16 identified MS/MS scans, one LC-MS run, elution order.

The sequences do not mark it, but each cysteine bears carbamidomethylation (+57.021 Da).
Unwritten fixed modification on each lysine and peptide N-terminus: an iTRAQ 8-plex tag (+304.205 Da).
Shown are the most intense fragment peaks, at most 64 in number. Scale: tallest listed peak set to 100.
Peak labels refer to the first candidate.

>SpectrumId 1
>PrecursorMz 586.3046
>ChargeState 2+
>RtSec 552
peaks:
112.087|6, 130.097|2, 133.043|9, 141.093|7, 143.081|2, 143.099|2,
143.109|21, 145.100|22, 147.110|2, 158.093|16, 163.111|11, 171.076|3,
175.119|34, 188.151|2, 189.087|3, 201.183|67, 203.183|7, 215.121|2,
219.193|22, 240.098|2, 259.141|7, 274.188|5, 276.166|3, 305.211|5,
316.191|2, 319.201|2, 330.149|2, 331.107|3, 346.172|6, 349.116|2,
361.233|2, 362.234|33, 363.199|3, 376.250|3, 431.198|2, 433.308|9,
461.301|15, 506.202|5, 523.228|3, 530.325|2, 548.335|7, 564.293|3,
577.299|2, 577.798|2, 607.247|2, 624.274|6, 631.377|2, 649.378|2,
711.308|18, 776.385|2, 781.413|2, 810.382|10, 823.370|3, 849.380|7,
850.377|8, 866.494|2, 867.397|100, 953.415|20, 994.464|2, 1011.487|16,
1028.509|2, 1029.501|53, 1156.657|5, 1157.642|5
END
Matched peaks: 175.119 y1 | 362.234 b1 | 711.308 y6 | 158.093 y1-NH3 | 461.301 b2 | 810.382 y7 | 133.043 Imm-C(cam) | 433.308 a2 | 548.335 b3 | 259.141 y2-NH3 | 624.274 y5 | 346.172 y3-NH3 | 112.087 Imm-R-NH3 | 506.202 y4-NH3 | 305.211 intact tag | 363.199 y3 | 331.107 internal-STC-H2O | 276.166 y2 | 523.228 y4 | 349.116 internal-STC | 530.325 b3-H2O | 577.798 precursor-NH3²⁺ | 649.378 b4 | 607.247 y5-NH3 | 577.299 precursor-H2O²⁺ | 631.377 b4-H2O
Likeliest peptide: GVSTCSTR (99%)
Formula: C39[13C]7H82N15[15N]O17S
Matched intensity: 33%
Backbone bonds with an ion: 7 of 7
Measured neutral mass: 1170.595 Da
Order taken from the database: none

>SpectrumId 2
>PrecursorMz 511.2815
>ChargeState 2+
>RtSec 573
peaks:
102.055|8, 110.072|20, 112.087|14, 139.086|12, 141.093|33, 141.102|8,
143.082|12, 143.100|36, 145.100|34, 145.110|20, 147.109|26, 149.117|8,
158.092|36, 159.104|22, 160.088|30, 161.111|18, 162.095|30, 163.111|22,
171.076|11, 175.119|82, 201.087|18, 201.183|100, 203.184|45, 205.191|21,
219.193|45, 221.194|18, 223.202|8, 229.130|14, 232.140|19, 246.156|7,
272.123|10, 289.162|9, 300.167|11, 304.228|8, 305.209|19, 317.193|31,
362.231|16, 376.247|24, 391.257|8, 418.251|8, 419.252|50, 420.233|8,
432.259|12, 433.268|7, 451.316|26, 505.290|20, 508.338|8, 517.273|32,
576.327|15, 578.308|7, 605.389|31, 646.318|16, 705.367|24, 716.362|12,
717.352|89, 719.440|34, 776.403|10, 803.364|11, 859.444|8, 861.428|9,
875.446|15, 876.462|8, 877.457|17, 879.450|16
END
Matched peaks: 175.119 y1 | 158.092 y1-NH3 | 517.273 y5 | 317.193 y3 | 705.367 b4 | 376.247 b1 | 505.290 b2 | 305.209 intact tag | 646.318 y6 | 576.327 b3 | 112.087 Imm-R-NH3 | 229.130 y2-NH3 | 300.167 y3-NH3 | 776.403 b5 | 272.123 internal-AEA | 102.055 Imm-E | 246.156 y2
Likeliest peptide: AEAEAAR (98%)
Formula: C35[13C]7H72N13[15N]O15
Matched intensity: 27%
Backbone bonds with an ion: 6 of 6
Measured neutral mass: 1020.548 Da
Order taken from the database: none

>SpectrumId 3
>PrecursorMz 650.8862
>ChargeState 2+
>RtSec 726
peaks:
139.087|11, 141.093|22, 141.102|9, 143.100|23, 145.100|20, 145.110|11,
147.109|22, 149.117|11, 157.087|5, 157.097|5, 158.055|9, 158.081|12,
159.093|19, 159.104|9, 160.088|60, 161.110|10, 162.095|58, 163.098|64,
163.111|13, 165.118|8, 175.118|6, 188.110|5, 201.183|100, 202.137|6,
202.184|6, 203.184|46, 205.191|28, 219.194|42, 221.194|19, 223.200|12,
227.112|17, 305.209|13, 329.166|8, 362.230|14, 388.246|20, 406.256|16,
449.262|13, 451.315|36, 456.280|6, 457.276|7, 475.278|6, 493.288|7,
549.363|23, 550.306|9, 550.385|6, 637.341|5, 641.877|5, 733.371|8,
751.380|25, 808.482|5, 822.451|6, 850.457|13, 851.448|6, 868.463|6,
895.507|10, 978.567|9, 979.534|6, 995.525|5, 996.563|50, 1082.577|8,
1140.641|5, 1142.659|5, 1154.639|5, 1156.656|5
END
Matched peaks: 451.315 y1 | 751.380 b5 | 406.256 b1 | 305.209 intact tag | 850.457 b6 | 895.507 y6 | 550.306 b3 | 733.371 b5-H2O | 493.288 b2 | 822.451 a6 | 550.385 y2 | 475.278 b2-H2O | 641.877 precursor-H2O²⁺ | 808.482 y5 | 637.341 b4
Likeliest peptide: TSGSNVK (85%) / other (15%)
Formula: C41[13C]14H97N15[15N]2O18
Matched intensity: 16%
Backbone bonds with an ion: 6 of 6
Measured neutral mass: 1299.758 Da
Order taken from the database: none

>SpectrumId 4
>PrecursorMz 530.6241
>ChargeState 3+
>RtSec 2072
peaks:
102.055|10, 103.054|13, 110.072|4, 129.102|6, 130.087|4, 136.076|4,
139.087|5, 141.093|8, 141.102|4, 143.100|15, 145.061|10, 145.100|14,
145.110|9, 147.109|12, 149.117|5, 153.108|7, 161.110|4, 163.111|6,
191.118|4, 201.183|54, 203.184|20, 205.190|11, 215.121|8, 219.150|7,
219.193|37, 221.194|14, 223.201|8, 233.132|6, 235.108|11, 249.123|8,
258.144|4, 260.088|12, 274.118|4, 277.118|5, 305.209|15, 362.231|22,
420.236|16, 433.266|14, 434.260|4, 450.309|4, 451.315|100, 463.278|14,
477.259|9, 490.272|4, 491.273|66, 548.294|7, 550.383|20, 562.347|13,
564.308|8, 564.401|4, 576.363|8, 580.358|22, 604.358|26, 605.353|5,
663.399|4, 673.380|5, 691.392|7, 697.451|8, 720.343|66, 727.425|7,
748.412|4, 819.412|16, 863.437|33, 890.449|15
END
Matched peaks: 451.315 y1 | 491.273 b2 | 863.437 b6 | 604.358 b3 | 362.231 b1 | 580.358 y2 | 305.209 intact tag | 463.278 a2 | 562.347 y2-H2O | 260.088 internal-SGD | 102.055 Imm-E | 576.363 a3 | 727.425 y3 | 691.392 b4 | 673.380 b4-H2O | 663.399 a4 | 748.412 b5 | 258.144 internal-LSG
Likeliest peptide: GELSGDFEK (99%)
Formula: C56[13C]14H112N16[15N]2O23
Matched intensity: 41%
Backbone bonds with an ion: 8 of 8
Measured neutral mass: 1588.850 Da
Order taken from the database: none
Likely interfering peptide: DGAGDVAFVK, charge 3, m/z 529.64; its peaks: 477.259 b2 | 548.294 b3 | 550.383 y2 | 697.451 y3 | 720.343 b5 | 819.412 b6 | 890.449 b7

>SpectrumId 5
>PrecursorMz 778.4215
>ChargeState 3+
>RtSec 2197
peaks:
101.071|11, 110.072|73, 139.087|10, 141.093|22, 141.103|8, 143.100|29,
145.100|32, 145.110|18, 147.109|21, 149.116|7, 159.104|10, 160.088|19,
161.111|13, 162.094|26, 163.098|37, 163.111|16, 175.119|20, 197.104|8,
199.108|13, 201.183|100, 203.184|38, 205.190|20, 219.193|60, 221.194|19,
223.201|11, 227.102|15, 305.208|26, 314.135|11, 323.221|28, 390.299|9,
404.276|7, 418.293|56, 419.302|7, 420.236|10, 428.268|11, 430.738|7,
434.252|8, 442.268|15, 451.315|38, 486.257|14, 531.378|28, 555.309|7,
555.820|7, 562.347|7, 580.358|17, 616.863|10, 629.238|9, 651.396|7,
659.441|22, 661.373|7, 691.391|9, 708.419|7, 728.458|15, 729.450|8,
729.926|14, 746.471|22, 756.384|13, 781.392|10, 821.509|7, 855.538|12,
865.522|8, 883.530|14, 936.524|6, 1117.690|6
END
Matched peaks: 110.072 Imm-H | 418.293 b1 | 451.315 y1 | 531.378 b2 | 746.471 b4 | 659.441 b3 | 580.358 y2 | 728.458 b4-H2O | 442.268 b5²⁺ | 883.530 b5 | 756.384 b11²⁺ | 855.538 a5 | 101.071 Imm-Q | 314.135 internal-PES | 691.391 y3-NH3 | 390.299 a1 | 629.238 internal-PESAED | 729.450 b4-NH3 | 865.522 b5-H2O | 562.347 y2-H2O | 555.309 b7²⁺ | 821.509 y4 | 708.419 y3 | 936.524 y5
Likeliest peptide: LIQSHPESAEDLQEK selected as M+1 (90%)
Formula: C87[13C]14H166N26[15N]2O34
Matched intensity: 36%
Backbone bonds with an ion: 11 of 14
Measured neutral mass: 2332.243 Da (M+1 peak)
Order taken from the database: P6-E7, S8-E10

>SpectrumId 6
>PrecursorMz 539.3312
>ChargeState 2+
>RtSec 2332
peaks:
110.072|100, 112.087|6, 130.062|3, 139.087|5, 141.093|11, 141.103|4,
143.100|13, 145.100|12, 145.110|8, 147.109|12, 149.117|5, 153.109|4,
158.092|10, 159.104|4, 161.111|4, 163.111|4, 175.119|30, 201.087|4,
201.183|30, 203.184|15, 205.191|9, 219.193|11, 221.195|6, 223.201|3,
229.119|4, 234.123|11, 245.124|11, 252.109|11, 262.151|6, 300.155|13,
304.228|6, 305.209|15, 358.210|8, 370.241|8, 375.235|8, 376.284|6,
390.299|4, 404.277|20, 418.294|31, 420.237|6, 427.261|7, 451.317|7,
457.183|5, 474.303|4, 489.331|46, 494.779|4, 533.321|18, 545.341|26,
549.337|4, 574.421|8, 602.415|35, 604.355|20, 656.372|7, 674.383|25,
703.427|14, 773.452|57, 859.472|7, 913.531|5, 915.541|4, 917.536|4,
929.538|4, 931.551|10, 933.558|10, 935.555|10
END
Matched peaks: 175.119 y1 | 545.341 y5 | 674.383 y6 | 404.277 b1 | 604.355 b3 | 533.321 b2 | 703.427 b4 | 300.155 internal-EAV | 245.124 y2-NH3 | 158.092 y1-NH3 | 375.235 y3 | 358.210 y3-NH3 | 656.372 y6-H2O | 376.284 a1 | 262.151 y2 | 112.087 Imm-R-NH3 | 474.303 y4
Likeliest peptide: VEAVLSR (99%)
Formula: C40[13C]7H84N13[15N]O14
Matched intensity: 28%
Backbone bonds with an ion: 6 of 6
Measured neutral mass: 1076.648 Da
Order taken from the database: none

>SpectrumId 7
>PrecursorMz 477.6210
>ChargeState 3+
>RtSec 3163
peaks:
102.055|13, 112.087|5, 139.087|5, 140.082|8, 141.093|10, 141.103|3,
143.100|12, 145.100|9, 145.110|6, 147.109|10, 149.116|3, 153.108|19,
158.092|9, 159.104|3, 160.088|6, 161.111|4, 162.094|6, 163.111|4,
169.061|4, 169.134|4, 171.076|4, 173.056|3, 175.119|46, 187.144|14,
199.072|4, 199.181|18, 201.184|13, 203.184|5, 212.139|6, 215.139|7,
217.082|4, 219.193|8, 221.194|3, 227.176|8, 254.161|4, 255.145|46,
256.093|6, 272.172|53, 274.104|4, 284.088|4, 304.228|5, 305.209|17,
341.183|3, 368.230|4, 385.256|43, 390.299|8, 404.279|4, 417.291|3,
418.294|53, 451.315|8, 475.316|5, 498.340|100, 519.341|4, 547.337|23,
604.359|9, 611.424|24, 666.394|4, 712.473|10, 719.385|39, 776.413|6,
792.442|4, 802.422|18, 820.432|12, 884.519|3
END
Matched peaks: 498.340 y4 | 418.294 b1 | 272.172 y2 | 255.145 y2-NH3 | 175.119 y1 | 385.256 y3 | 719.385 b4 | 611.424 y5 | 547.337 b2 | 802.422 b5-H2O | 199.181 internal-LI-CO | 187.144 internal-TL-CO | 102.055 Imm-E | 820.432 b5 | 712.473 y6 | 604.359 b3 | 158.092 y1-NH3 | 390.299 a1 | 227.176 internal-LI | 215.139 internal-TL | 256.093 internal-GDT-H2O | 112.087 Imm-R-NH3 | 519.341 a2 | 274.104 internal-GDT | 254.161 y2-H2O | 217.082 internal-DT | 199.072 internal-DT-H2O | 792.442 a5 | 368.230 y3-NH3 | 173.056 internal-GD | 884.519 y8
Likeliest peptide: LEGDTLIIPR (99%)
Formula: C57[13C]7H111N16[15N]O19
Matched intensity: 73%
Backbone bonds with an ion: 9 of 9
Measured neutral mass: 1429.841 Da
Order taken from the database: none

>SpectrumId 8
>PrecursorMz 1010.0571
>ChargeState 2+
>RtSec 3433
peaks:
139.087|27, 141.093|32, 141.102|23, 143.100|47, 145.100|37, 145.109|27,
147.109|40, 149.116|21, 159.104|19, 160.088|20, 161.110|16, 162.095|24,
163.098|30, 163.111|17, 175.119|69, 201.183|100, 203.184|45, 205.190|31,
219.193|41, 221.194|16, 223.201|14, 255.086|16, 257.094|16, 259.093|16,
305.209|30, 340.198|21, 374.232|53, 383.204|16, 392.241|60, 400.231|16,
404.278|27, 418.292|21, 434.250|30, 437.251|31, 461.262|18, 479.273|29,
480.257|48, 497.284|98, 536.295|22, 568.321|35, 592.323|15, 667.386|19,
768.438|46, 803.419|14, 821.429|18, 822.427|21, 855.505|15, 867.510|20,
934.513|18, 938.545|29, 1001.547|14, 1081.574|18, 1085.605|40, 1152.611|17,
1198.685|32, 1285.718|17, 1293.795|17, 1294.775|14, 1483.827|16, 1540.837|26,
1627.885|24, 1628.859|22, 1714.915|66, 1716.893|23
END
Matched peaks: 497.284 y5 | 175.119 y1 | 392.241 b1 | 480.257 y5-NH3 | 768.438 y8 | 1085.605 y11 | 568.321 y6 | 1198.685 y12 | 434.250 y9²⁺ | 938.545 y10 | 479.273 b2 | 1540.837 y16 | 1627.885 y17 | 536.295 b3 | 867.510 y9 | 667.386 y7 | 821.429 b6 | 934.513 b7 | 461.262 b2-H2O | 1081.574 b8 | 1152.611 b9 | 1285.718 y13 | 400.231 y4 | 383.204 y4-NH3 | 1483.827 y15 | 1001.547 precursor-NH3²⁺ | 803.419 b6-H2O
Likeliest peptide: SSGPTSLFAVTVAPPGAR (99%)
Formula: C83[13C]7H147N24[15N]O27
Matched intensity: 43%
Backbone bonds with an ion: 14 of 17
Measured neutral mass: 2018.100 Da
Order taken from the database: P4-T5, P15-A17

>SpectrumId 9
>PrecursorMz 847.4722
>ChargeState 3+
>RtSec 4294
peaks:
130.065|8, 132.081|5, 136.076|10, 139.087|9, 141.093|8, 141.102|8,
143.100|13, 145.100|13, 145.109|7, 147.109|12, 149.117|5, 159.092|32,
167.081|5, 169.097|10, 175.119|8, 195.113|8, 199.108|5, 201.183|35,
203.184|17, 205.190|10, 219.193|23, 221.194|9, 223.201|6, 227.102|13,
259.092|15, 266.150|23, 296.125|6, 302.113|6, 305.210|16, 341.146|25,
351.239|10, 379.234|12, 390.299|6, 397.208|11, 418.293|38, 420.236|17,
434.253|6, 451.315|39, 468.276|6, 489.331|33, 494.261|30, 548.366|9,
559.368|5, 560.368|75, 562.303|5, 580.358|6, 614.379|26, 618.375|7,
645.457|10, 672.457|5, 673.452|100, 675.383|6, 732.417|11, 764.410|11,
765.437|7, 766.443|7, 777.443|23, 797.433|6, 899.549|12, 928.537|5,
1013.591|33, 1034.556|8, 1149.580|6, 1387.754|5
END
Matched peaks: 673.452 b4 | 560.368 b3 | 451.315 y1 | 418.293 b1 | 489.331 b2 | 1013.591 b7 | 159.092 Imm-W | 494.261 internal-PPAID | 614.379 y2 | 341.146 internal-PEN | 777.443 y3 | 266.150 internal-PPA | 305.210 intact tag | 227.102 internal-PE | 379.234 internal-PPAI | 899.549 b6 | 397.208 internal-PAID | 764.410 y10²⁺ | 645.457 a4 | 136.076 Imm-Y | 169.097 internal-PA | 195.113 internal-PP | 1034.556 y5 | 141.102 internal-PA-CO | 390.299 a1 | 302.113 internal-DW | 1149.580 y6 | 199.108 internal-PE-CO
Likeliest peptide: LAALPENPPAIDWAYYK (99%)
Formula: C107[13C]14H182N26[15N]2O31
Matched intensity: 65%
Backbone bonds with an ion: 11 of 16
Measured neutral mass: 2539.395 Da
Order taken from the database: P5-E6, P8-I11, W13-A14

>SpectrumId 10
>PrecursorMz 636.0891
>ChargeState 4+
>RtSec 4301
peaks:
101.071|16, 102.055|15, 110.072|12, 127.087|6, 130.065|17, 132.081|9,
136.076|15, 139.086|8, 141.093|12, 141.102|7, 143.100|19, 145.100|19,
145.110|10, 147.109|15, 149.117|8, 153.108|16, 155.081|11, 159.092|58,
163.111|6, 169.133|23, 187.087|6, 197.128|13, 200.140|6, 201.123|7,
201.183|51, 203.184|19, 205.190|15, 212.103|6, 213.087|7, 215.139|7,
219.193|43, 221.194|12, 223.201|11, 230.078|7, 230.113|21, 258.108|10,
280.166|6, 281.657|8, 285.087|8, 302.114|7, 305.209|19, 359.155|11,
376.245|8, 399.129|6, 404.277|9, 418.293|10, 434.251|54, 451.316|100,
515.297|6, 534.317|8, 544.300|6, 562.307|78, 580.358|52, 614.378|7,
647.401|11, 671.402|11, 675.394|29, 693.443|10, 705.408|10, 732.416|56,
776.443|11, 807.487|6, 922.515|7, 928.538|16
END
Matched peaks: 451.316 y1 | 562.307 b2 | 159.092 Imm-W | 732.416 b4 | 434.251 b1 | 580.358 y2 | 675.394 b3 | 169.133 internal-PV-CO | 230.113 internal-TQ | 305.209 intact tag | 928.538 b6 | 101.071 Imm-Q | 102.055 Imm-E | 197.128 internal-PV | 647.401 a3 | 155.081 internal-GP | 359.155 internal-TQE | 693.443 y3 | 258.108 internal-QE | 534.317 a2 | 230.078 internal-DN | 922.515 y5 | 201.123 internal-VT | 302.114 internal-WD | 544.300 b2-H2O | 127.087 internal-GP-CO | 212.103 internal-TQ-H2O | 807.487 y4
Likeliest peptide: EQLGPVTQEFWDNLEK (99%)
Formula: C101[13C]14H177N27[15N]2O35
Matched intensity: 60%
Backbone bonds with an ion: 10 of 15
Measured neutral mass: 2540.327 Da
Order taken from the database: P5-V6, T7-W11

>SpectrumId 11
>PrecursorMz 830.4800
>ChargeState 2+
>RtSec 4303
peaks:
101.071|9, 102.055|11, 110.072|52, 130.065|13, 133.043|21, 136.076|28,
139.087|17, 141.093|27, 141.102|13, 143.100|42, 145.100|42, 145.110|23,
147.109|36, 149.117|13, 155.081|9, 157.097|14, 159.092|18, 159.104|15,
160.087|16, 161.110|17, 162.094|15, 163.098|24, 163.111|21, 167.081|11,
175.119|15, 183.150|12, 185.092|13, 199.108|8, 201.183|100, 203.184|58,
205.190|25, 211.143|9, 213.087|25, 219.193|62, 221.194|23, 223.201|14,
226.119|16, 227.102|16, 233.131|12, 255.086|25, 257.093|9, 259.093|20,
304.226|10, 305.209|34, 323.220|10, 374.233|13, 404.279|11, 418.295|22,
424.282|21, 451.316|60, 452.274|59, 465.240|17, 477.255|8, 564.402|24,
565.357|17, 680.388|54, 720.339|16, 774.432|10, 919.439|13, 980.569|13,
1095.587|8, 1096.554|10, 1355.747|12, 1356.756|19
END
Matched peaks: 451.316 y1 | 452.274 b1 | 680.388 b3 | 305.209 intact tag | 564.402 y2 | 424.282 a1 | 159.092 Imm-W | 565.357 b2 | 980.569 y5 | 102.055 Imm-E | 1096.554 b6 | 1095.587 y6
Likeliest peptide: FLDWTELK (95%)
Formula: C65[13C]14H122N16[15N]2O20
Matched intensity: 23%
Backbone bonds with an ion: 5 of 7
Measured neutral mass: 1658.945 Da
Order taken from the database: W4-E6

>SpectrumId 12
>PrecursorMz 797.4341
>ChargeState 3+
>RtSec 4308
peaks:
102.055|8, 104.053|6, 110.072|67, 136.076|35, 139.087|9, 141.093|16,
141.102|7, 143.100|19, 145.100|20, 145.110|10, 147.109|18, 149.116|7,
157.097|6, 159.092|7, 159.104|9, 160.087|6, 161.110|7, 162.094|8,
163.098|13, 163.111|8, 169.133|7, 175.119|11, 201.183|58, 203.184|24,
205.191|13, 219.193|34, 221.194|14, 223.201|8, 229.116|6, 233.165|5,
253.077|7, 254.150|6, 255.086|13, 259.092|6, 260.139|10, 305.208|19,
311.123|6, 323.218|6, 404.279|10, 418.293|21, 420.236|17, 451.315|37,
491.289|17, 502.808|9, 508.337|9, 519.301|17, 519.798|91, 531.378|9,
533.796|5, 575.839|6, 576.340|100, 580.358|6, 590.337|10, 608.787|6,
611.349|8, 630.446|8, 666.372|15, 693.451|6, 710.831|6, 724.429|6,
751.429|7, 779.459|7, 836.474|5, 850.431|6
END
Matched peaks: 110.072 Imm-H | 451.315 y1 | 418.293 b1 | 305.208 intact tag | 508.337 y2 | 531.378 b2 | 630.446 b3
Likeliest peptide: LLVFSTDAGFHFAGDGK (90%)
Formula: C97[13C]14H168N26[15N]2O30
Matched intensity: 17%
Backbone bonds with an ion: 5 of 16
Measured neutral mass: 2389.280 Da
Order taken from the database: F4-D15

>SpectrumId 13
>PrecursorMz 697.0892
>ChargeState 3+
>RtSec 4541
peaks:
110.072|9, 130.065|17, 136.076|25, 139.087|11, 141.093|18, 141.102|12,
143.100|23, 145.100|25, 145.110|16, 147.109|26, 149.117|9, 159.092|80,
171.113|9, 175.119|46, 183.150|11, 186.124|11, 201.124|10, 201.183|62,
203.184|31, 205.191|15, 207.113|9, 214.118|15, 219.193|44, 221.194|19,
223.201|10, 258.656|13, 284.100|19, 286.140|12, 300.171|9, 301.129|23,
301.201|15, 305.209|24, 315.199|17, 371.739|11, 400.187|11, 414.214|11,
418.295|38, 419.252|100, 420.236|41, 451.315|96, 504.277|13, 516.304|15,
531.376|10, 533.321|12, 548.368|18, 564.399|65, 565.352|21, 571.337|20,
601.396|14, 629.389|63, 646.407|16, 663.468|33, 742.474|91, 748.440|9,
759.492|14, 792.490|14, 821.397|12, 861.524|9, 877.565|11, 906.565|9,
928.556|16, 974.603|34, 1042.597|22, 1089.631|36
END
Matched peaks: 419.252 b1 | 451.315 y1 | 742.474 b4 | 159.092 Imm-W | 564.399 y2 | 629.389 b3 | 663.468 y3 | 305.209 intact tag | 1042.597 b6 | 928.556 b5 | 516.304 b2 | 601.396 a3 | 286.140 internal-VAD | 414.214 internal-LWN | 877.565 y5
Likeliest peptide: NPILWNVADVVIK (99%)
Formula: C84[13C]14H161N23[15N]2O24
Matched intensity: 41%
Backbone bonds with an ion: 10 of 12
Measured neutral mass: 2088.246 Da
Order taken from the database: V7-A8, D9-V10

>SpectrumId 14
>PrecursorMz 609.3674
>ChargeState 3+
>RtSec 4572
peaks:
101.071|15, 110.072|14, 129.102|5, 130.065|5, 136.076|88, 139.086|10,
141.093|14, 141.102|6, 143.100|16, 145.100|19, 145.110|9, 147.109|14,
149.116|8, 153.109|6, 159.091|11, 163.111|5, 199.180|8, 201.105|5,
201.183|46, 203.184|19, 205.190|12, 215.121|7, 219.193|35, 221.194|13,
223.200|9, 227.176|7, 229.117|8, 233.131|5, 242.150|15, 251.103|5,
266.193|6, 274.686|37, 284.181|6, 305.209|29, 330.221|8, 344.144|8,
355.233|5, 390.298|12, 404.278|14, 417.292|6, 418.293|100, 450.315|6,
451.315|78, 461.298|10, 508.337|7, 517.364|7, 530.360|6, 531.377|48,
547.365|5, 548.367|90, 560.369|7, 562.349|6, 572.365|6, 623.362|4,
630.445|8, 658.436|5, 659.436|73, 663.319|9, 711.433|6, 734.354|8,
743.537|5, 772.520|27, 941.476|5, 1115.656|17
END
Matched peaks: 418.293 b1 | 548.367 y2 | 136.076 Imm-Y | 451.315 y1 | 659.436 b3 | 531.377 b2 | 274.686 y2²⁺ | 305.209 intact tag | 772.520 b4 | 1115.656 b7 | 101.071 Imm-Q | 242.150 internal-IQ | 390.298 a1 | 344.144 internal-LDD | 229.117 internal-LD | 199.180 internal-LL-CO | 227.176 internal-LL | 711.433 y3 | 530.360 y2-H2O | 355.233 internal-IQL | 941.476 y5
Likeliest peptide: IIQLLDDYPK (99%)
Formula: C71[13C]14H140N18[15N]2O23
Matched intensity: 61%
Backbone bonds with an ion: 8 of 9
Measured neutral mass: 1825.080 Da
Order taken from the database: none

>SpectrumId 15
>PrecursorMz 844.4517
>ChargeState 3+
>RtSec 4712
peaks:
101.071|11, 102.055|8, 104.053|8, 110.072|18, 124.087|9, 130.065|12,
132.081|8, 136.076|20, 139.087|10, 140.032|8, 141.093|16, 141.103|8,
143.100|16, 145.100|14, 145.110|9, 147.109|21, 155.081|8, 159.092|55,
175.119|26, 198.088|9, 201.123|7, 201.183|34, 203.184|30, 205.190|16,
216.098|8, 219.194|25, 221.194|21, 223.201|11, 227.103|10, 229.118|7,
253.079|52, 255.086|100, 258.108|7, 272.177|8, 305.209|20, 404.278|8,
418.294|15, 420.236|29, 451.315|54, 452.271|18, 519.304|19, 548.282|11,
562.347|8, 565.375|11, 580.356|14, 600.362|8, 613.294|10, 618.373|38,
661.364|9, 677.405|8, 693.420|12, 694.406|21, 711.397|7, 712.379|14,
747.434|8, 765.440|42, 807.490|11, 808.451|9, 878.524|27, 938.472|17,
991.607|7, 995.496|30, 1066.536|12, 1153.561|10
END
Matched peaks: 159.092 Imm-W | 451.315 y1 | 694.406 y3 | 580.356 y2 | 693.420 b3 | 565.375 b2 | 807.490 y4 | 101.071 Imm-Q | 808.451 b4 | 562.347 y2-H2O | 102.055 Imm-E
Likeliest peptide: FLQDCQELSLWINEK (98%)
Formula: C100[13C]14H179N27[15N]2O33S
Matched intensity: 19%
Backbone bonds with an ion: 7 of 14
Measured neutral mass: 2530.333 Da
Order taken from the database: F1-L2, C5-W11
Likely interfering peptide: DVVFLIDGSQSAGPEFQYVR, charge 3, m/z 844.44; its peaks: 175.119 y1 | 519.304 b2 | 618.373 b3 | 712.379 y5 | 765.440 b4 | 878.524 b5 | 938.472 y7 | 991.607 b6 | 995.496 y8 | 1066.536 y9 | 1153.561 y10

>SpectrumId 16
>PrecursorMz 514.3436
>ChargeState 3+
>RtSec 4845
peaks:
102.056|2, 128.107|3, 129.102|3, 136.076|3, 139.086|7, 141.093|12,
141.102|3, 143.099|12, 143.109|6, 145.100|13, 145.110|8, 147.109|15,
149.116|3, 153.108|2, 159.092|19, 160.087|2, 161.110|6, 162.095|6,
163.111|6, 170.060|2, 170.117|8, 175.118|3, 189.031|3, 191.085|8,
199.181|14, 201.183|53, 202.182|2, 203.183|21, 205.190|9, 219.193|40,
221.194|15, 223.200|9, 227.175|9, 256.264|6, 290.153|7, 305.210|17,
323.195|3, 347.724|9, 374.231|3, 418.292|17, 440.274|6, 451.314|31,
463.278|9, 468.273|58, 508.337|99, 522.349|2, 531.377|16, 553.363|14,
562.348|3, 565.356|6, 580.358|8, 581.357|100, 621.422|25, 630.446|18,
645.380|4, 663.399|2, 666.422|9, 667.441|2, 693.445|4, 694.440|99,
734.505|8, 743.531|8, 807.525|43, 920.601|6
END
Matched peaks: 581.357 b2 | 508.337 y2 | 694.440 b3 | 468.273 b1 | 807.525 b4 | 451.314 y1 | 621.422 y3 | 305.210 intact tag | 553.363 a2 | 199.181 internal-II-CO | 227.175 internal-II | 734.505 y4 | 920.601 b5 | 440.274 a1 | 136.076 Imm-Y
Likeliest peptide: YIILLLGK (99%)
Formula: C61[13C]14H129N15[15N]2O16
Matched intensity: 55%
Backbone bonds with an ion: 7 of 7
Measured neutral mass: 1540.009 Da
Order taken from the database: none

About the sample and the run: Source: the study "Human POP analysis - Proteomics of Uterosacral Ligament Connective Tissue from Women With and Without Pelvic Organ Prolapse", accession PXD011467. Sample organism: Homo sapiens. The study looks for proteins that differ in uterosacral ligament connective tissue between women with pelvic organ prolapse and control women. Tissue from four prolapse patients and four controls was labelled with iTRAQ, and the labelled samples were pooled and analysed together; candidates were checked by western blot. Conditions of this sample: material: uterosacral ligament connective tissue. The enzyme used for digestion was trypsin. Spectra from Q Exactive.